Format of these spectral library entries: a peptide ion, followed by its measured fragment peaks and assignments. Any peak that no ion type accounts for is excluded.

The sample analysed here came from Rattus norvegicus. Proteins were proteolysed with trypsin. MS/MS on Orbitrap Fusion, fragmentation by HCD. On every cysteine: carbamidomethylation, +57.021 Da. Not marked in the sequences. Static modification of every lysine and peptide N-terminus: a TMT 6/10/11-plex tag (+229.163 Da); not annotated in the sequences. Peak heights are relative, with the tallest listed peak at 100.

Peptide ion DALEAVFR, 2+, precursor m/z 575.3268
120.0806   51 Imm-F
158.0922   16 y1-17
175.1189   66 y1
230.1701   100 whole tag
305.1609   26 y2-17
345.1975   32 b1
416.2347   30 b2
492.2933   33 y4
529.3190   28 b3
658.3622   72 b4
701.4007   10 a5
729.3990   90 b5
805.4569   52 y7
828.4660   32 b6
Match probability: 0.99